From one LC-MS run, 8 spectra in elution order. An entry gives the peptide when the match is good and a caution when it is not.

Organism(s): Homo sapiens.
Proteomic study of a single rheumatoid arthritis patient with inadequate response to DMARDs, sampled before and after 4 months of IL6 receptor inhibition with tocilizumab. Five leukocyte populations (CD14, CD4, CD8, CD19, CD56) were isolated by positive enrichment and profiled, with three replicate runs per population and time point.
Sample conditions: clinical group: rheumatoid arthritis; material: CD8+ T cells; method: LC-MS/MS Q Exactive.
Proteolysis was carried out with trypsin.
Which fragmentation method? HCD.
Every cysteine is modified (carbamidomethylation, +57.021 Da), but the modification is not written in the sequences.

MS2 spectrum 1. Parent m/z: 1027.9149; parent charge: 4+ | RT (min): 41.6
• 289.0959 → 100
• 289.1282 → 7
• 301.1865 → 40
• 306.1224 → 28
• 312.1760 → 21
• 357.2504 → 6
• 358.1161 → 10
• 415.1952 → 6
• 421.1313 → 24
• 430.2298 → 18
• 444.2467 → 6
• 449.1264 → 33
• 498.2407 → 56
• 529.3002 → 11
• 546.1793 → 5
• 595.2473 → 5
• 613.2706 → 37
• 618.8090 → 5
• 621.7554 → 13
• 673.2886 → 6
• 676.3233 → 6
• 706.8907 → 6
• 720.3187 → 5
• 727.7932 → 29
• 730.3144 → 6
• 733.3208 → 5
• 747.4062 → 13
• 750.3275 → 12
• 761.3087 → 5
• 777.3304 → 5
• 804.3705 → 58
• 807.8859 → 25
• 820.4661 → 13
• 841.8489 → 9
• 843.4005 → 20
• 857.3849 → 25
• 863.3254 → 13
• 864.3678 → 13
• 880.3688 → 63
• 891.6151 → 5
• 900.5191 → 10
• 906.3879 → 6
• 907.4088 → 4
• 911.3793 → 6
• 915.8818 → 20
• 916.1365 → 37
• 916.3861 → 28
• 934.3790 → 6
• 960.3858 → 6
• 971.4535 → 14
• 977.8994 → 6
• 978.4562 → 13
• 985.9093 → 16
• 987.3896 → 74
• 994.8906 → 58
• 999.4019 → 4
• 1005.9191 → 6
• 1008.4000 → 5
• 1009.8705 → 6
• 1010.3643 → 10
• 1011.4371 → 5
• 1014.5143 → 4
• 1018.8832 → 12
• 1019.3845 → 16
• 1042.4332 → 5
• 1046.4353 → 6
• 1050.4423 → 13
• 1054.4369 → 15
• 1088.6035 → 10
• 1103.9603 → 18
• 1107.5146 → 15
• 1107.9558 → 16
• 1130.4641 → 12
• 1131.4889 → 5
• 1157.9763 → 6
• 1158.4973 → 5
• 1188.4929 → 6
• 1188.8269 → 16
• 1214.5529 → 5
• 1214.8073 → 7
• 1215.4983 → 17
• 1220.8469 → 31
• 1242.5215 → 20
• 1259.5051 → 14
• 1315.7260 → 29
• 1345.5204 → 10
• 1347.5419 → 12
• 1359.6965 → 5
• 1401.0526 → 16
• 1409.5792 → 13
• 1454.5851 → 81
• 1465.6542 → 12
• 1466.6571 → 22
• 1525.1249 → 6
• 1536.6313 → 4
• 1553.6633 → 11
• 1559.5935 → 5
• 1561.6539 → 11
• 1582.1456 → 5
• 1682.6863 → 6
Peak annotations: 289.10 = b3, 1454.59 = y12, 498.24 = y4, 613.27 = y5, 449.13 = b4, 1220.85 = y32 3+, 727.79 = y12 2+, 421.13 = a4, 312.18 = y2, 1242.52 = y10, 1107.96 = y18 2+, 1188.83 = y31 3+ isotope, 1401.05 = y23-NH3 2+, 985.91 = y16 2+, 1050.44 = y17 2+, 621.76 = y10 2+, 863.33 = b8, 864.37 = y7, 1409.58 = y23 2+, 750.33 = y6, 1553.66 = y13, 1345.52 = y22 2+, 841.85 = y14 2+, 1188.49 = y31 3+, 415.20 = internal-PPGY, 1682.69 = y14, 546.18 = b5, 777.33 = y13 2+, 1011.44 = y8, 595.25 = y5-H2O, 1536.63 = y13-NH3
Top hit: CGACPPGYSGNGIQCTDVDECKEVPDACFNHN[Deamidated]GEHR, 99%

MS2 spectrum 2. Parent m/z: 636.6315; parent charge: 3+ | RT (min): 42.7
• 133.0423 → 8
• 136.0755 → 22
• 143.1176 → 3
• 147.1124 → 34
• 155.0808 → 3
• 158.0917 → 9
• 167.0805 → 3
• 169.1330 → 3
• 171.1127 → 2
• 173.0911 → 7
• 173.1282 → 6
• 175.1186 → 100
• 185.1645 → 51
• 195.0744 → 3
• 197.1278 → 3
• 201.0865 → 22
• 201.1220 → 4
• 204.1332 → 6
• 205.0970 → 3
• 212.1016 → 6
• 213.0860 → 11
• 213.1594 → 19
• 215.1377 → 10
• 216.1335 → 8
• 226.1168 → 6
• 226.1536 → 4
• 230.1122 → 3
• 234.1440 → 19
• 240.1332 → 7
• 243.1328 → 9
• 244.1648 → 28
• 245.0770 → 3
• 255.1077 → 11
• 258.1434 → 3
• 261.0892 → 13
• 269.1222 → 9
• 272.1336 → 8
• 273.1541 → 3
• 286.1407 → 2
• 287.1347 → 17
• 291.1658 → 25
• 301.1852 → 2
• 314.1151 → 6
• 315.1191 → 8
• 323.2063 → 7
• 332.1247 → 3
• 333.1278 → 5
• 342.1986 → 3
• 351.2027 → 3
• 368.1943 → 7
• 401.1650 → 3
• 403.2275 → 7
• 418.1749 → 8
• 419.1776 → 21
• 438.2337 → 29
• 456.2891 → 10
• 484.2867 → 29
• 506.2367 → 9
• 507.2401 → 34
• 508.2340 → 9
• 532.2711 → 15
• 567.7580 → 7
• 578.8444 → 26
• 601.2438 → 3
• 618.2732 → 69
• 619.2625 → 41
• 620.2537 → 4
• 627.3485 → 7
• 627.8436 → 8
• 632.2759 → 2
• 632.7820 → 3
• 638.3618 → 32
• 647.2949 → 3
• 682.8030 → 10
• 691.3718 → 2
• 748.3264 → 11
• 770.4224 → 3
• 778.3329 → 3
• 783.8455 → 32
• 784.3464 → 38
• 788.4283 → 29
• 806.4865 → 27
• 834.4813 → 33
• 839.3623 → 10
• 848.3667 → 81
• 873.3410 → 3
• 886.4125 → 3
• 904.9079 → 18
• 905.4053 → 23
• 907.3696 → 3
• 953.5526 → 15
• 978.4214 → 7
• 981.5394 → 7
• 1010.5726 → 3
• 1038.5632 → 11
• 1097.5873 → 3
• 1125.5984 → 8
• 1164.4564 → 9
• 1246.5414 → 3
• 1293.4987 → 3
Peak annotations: 175.12 = y1, 848.37 = y14 2+, 185.16 = a2, 784.35 = y13 2+ isotope, 783.85 = y13 2+, 905.41 = y15 2+ isotope, 213.16 = b2, 904.91 = y15 2+, 287.13 = y2-NH3, 532.27 = y4, 748.33 = y12 2+, 682.80 = y11 2+, 839.36 = y14-H2O 2+, 158.09 = y1-NH3, 403.23 = y3, 567.76 = y9 2+, 978.42 = y8, 314.12 = internal-EAM-H2O, 907.37 = y7, 778.33 = y6, 342.20 = b3, 632.78 = y10 2+ isotope, 647.29 = y5, 332.12 = internal-EAM, 1246.54 = y10-NH3, 632.28 = y10 2+
Top hit: VLEAMTERAEMDEVER, 99%

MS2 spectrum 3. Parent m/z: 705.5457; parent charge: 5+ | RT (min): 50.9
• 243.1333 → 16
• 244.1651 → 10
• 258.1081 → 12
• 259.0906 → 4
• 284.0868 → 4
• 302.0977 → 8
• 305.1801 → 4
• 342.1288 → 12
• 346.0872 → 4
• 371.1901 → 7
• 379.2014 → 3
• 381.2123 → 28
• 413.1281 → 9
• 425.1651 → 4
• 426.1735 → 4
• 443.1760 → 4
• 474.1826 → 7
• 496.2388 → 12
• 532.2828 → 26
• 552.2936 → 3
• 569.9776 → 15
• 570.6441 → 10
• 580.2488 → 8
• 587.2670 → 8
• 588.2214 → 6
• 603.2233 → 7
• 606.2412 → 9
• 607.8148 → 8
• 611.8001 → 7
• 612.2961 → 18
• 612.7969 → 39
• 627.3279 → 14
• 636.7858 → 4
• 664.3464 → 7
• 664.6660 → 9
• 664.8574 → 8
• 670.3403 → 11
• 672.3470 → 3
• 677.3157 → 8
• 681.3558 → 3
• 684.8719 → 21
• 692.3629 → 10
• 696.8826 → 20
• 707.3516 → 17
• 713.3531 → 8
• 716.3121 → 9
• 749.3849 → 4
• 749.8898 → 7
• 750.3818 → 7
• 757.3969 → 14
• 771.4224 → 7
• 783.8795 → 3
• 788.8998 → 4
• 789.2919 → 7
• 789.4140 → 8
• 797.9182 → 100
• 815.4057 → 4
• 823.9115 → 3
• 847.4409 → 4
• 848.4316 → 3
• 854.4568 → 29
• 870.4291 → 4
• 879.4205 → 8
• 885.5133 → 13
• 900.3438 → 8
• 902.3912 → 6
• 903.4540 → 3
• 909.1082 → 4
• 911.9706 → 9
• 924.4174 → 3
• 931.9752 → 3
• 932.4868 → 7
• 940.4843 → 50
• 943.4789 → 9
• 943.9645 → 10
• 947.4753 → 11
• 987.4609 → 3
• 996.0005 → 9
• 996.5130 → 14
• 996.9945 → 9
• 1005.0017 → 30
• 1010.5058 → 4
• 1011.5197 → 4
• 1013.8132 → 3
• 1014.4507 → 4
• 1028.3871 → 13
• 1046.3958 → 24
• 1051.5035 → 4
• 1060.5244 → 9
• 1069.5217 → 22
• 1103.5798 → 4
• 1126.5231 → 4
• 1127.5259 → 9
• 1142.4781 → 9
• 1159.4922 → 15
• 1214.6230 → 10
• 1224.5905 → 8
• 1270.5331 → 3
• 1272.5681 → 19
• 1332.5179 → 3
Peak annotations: 797.92 = y14 2+, 940.48 = y17 2+, 1005.00 = y18 2+, 854.46 = y15 2+, 381.21 = y3, 532.28 = y14 3+, 1069.52 = y19 2+, 684.87 = y12 2+, 1272.57 = b10, 243.13 = internal-LE, 569.98 = y15 3+, 627.33 = y17 3+, 496.24 = y4, 258.11 = internal-EQ, 947.48 = y9, 670.34 = y18 3+, 692.36 = y6, 996.00 = y18-H2O 2+, 911.97 = y16 2+, 1060.52 = y19-H2O 2+, 713.35 = y19 3+, 789.41 = y14-NH3 2+, 302.10 = internal-EGD, 474.18 = internal-KDDD, 371.19 = internal-LEQ, 749.89 = y13 2+ isotope, 259.09 = internal-EE, 346.09 = internal-DDD, 749.38 = y13 2+, 636.79 = b10 2+, 284.09 = internal-EGD-H2O, 1103.58 = y10, 903.45 = y16-NH3 2+, 931.98 = y17-NH3 2+, 1013.81 = y26 3+, 552.29 = y10 2+
Top hit: LLEQWEKDDDIEEGDLPEHKRPSAPVDFSK selected as M+1, 90%

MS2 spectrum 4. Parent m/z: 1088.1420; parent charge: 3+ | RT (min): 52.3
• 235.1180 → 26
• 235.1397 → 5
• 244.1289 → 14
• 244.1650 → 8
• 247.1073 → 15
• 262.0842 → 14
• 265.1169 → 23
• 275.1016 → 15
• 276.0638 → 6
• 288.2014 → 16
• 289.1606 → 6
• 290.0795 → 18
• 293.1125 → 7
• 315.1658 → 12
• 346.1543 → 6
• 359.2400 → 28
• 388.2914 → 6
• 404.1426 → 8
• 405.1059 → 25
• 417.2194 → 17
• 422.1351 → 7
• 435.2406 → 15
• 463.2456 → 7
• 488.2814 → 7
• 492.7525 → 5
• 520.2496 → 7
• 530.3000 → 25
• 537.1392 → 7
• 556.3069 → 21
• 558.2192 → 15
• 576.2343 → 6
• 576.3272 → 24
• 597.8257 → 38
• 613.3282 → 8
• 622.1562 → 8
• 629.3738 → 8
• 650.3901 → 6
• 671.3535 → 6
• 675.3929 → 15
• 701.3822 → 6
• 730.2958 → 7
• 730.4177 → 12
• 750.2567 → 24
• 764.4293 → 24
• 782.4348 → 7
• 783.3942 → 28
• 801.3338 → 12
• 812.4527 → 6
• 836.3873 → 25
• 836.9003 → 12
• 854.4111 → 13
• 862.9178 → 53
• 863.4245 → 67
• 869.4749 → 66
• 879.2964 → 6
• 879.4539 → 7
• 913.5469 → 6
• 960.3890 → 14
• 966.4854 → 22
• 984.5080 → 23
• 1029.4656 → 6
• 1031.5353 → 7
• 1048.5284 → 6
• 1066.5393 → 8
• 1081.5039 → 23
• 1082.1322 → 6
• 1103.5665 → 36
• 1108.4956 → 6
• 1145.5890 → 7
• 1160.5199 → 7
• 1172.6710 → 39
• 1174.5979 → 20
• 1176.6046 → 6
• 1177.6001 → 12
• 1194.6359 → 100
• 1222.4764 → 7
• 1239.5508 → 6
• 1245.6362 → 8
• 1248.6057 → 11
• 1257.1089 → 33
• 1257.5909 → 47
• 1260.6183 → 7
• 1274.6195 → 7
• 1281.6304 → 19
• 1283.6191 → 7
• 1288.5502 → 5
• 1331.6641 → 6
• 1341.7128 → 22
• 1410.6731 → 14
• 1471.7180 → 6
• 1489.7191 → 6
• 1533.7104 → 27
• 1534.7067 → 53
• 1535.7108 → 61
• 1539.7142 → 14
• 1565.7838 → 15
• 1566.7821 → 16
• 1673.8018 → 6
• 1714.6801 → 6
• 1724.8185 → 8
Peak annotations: 1194.64 = y10, 869.47 = y7, 597.83 = y10 2+, 1257.11 = y22 2+, 405.11 = b3, 576.33 = y4, 750.26 = b6, 984.51 = y8, 1341.71 = y11, 966.49 = y8-H2O, 290.08 = b2, 675.39 = y5, 435.24 = y7 2+, 262.08 = a2, 960.39 = b8, 1177.60 = y10-NH3, 836.90 = y14 2+, 1248.61 = y22-NH3 2+, 622.16 = b5, 463.25 = y3, 520.25 = internal-PLDGH, 1160.52 = b10, 812.45 = y6, 671.35 = y11 2+, 1108.50 = y19 2+, 1082.13 = parent-H2O 3+, 346.15 = internal-CGK, 492.75 = y8 2+
Top hit: CEDCGKPLSIEADDNGCFPLDGHVLCRK, 90%

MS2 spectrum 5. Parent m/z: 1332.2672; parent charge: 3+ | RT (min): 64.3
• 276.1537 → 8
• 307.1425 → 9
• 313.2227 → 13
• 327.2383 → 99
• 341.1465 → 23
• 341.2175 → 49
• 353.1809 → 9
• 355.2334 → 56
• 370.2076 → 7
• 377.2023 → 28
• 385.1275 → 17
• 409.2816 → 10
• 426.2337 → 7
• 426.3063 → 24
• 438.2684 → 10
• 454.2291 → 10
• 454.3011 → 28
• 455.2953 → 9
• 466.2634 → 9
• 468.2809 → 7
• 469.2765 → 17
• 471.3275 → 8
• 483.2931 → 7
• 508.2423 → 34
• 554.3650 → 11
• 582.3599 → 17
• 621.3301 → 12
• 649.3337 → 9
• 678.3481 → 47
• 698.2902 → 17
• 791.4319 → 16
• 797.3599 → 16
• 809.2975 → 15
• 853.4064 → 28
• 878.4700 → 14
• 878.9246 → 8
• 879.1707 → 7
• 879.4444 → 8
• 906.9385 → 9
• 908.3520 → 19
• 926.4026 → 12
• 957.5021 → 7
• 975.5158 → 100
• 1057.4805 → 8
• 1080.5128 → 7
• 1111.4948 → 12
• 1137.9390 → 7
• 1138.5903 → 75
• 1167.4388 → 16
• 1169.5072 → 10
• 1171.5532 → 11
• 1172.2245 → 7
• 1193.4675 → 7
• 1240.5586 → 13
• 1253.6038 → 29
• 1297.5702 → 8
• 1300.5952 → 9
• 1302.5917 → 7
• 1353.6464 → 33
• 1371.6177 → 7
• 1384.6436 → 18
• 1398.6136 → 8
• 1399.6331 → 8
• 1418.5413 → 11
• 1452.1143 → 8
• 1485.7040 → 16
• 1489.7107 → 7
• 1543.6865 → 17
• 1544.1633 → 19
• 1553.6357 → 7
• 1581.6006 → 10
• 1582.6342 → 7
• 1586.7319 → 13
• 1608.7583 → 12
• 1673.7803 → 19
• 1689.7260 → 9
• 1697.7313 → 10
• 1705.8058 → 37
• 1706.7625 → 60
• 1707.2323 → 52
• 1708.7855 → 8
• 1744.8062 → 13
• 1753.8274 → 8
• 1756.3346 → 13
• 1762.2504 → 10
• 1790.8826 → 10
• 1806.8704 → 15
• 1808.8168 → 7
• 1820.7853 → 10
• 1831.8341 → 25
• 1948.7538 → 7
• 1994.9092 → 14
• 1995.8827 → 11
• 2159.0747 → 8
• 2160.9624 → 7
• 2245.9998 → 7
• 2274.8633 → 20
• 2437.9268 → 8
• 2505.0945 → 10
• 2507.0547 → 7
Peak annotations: 975.52 = y9, 327.24 = a4, 1138.59 = y10, 355.23 = b4, 1707.23 = y31 2+, 341.22 = internal-IVQ, 678.35 = y6, 508.24 = y4, 1253.60 = y11, 454.30 = b5, 377.20 = y3, 1831.83 = y17, 426.31 = a5, 1673.78 = y15, 1544.16 = y28 2+, 1384.64 = y12, 582.36 = b6, 791.43 = y7, 1485.70 = y13, 1994.91 = y18, 878.47 = y8, 1586.73 = y14, 1744.81 = y16, 621.33 = y5, 554.37 = a6, 1820.79 = y33 2+, 438.27 = internal-IVQP, 2505.09 = y23, 1762.25 = y32-H2O 2+, 276.15 = y2, 1297.57 = b25-NH3 2+, 1057.48 = y19-H2O 2+, 1371.62 = b26 2+, 468.28 = internal-PSLGL, 957.50 = y9-H2O, 1302.59 = y24 2+, 2246.00 = y20
Top hit: LAGIVQPNDGQ[Deamidated]CHVGSDNHYSASTTMDYPSLGLMTEK, 50%; LAGIVQPNDGQCHVGSDN[Deamidated]HYSASTTMDYPSLGLMTEK, 25%; LAGIVQPN[Deamidated]DGQCHVGSDNHYSASTTMDYPSLGLMTEK, 20%
The site of the modification is ambiguous.

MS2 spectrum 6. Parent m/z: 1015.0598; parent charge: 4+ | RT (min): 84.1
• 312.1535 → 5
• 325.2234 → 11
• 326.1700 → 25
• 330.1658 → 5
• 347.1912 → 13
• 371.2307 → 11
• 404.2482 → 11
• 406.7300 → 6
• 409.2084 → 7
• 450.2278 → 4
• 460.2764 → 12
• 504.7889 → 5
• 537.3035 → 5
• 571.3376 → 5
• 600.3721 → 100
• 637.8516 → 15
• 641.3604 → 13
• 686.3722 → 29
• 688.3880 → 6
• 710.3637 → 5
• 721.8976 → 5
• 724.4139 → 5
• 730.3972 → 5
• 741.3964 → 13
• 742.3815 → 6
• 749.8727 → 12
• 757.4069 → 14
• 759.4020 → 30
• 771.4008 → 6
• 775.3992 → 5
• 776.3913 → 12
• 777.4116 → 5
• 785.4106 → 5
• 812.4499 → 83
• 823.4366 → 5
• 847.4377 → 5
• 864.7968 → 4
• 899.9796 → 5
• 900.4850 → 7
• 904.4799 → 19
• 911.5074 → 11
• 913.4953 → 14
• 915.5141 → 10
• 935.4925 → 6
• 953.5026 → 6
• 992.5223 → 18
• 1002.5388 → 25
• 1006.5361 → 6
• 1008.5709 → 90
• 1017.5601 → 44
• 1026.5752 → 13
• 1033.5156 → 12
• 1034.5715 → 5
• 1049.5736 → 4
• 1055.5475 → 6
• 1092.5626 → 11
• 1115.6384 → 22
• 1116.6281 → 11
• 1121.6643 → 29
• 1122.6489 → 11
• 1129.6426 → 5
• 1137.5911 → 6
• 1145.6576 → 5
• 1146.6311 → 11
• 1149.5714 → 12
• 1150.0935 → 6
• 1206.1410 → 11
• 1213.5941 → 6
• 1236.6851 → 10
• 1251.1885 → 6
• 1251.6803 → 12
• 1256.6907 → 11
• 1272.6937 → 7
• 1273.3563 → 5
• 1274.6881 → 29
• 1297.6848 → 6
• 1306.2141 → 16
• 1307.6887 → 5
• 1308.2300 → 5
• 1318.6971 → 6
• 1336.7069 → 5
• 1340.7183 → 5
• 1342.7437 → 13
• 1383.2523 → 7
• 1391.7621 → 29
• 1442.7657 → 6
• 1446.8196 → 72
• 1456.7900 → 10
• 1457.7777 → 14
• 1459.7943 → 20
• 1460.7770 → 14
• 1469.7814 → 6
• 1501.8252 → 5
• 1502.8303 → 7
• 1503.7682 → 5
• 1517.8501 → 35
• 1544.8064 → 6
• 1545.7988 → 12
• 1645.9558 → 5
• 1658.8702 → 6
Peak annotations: 600.37 = y5, 1008.57 = y9, 812.45 = y7, 1446.82 = y13, 1017.56 = b9, 1517.85 = y14, 1391.76 = y26 2+, 1274.69 = b11, 686.37 = b6, 1121.66 = y10, 326.17 = internal-PLD, 1459.79 = b27-NH3 2+, 904.48 = b8, 992.52 = b18 2+, 637.85 = b11 2+, 757.41 = b7, 1251.68 = y23 2+ isotope, 911.51 = y8, 404.25 = y3, 1256.69 = b11-H2O, 1206.14 = b22 2+, 1092.56 = b20 2+, 325.22 = internal-PVK, 371.23 = internal-LKE, 1236.69 = y11, 409.21 = internal-PVPD, 1383.25 = y26-NH3 2+, 900.49 = b16 2+ isotope, 1251.19 = y23 2+, 1442.77 = b13, 406.73 = y7 2+, 935.49 = b17 2+, 571.34 = b5, 1145.66 = b10, 504.79 = y9 2+, 312.15 = internal-VPD, 1645.96 = y15, 721.90 = b13 2+, 1129.64 = y21 2+, 537.30 = internal-PDPVK, 899.98 = b16 2+, 330.17 = internal-ISE
Top hit: KISELDAFLKEPALNEANLSNLKAPLDIPVPDPVKEK selected as M+1, 85%

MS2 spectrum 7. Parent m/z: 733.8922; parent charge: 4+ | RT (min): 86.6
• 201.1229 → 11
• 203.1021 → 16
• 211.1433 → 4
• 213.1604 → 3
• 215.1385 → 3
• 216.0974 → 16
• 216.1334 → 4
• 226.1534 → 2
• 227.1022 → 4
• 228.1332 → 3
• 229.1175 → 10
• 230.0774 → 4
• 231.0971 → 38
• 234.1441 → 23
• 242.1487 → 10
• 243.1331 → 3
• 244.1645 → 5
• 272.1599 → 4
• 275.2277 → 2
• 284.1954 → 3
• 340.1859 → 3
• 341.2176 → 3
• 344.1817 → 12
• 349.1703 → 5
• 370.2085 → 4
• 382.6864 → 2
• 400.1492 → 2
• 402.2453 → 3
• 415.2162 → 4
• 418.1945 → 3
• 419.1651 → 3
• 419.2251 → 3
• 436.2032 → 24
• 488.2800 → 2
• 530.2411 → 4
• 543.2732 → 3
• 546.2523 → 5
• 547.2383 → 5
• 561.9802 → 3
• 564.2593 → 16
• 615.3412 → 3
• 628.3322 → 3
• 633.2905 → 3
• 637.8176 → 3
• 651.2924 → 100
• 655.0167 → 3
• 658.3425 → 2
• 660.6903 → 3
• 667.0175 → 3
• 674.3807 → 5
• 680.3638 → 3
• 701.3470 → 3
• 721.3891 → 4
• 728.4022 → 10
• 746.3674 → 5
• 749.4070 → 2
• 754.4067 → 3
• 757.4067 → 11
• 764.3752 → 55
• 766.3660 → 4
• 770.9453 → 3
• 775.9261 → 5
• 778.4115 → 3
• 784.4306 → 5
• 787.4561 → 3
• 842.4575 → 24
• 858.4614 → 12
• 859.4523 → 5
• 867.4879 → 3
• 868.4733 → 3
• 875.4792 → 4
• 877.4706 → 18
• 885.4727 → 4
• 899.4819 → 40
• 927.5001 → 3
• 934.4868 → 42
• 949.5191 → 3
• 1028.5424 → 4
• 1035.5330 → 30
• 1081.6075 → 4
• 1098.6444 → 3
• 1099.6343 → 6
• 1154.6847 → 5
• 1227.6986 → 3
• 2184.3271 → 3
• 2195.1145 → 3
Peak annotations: 651.29 = y6, 764.38 = y7, 934.49 = y9, 899.48 = b16 2+, 231.10 = b2, 1035.53 = y10, 436.20 = y4, 842.46 = b15 2+, 234.14 = y2, 877.47 = y8, 564.26 = y5, 216.10 = internal-SQ, 203.10 = a2, 344.18 = b3, 858.46 = b8, 757.41 = b7, 201.12 = internal-VT, 242.15 = internal-LQ, 229.12 = internal-VE, 728.40 = b13 2+, 1099.63 = b10, 349.17 = y3, 859.45 = y8-H2O, 547.24 = y5-NH3, 746.37 = y7-H2O, 546.25 = y5-H2O, 216.13 = y2-H2O, 272.16 = internal-TGL, 415.22 = b4, 1028.54 = y19-H2O 2+, 530.24 = b5, 230.08 = internal-DN, 370.21 = b7-H2O 2+, 1081.61 = b10-H2O, 243.13 = internal-EL, 228.13 = internal-QV, 633.29 = y6-H2O, 1227.70 = b11, 418.19 = y4-H2O, 284.20 = internal-GLL, 561.98 = b15 3+, 215.14 = internal-EL-CO, 341.22 = internal-LQV, 658.34 = b6, 382.69 = y7 2+
Top hit: TELADKVTKLQVELDNVTGLLSQSDSK selected as M+1, 85%

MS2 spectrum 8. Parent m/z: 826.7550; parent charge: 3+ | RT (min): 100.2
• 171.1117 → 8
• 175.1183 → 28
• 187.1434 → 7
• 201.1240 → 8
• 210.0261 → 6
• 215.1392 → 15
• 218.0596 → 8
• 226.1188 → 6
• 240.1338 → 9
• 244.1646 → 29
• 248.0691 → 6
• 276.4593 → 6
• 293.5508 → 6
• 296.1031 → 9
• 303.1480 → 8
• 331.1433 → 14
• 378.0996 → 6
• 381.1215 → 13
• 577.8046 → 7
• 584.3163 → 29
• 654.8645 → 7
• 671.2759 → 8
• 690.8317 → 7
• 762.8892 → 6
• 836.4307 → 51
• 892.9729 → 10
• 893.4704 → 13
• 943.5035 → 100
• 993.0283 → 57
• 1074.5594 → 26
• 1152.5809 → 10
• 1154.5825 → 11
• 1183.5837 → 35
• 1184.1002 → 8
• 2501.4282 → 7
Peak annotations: 943.50 = y15 2+, 993.03 = y16 2+, 836.43 = y13 2+, 584.32 = y4, 175.12 = y1, 1074.56 = y17 2+, 215.14 = internal-TI, 331.14 = b3, 381.12 = internal-GCY, 893.47 = y14 2+ isotope, 1154.58 = y18 2+, 1152.58 = b19 2+, 892.97 = y14 2+, 171.11 = b2, 218.06 = internal-GC, 303.15 = a3, 201.12 = internal-VT, 187.14 = internal-TI-CO, 762.89 = y12 2+
Top hit: IGCYVTIFQNISNLRDVFYR, 90%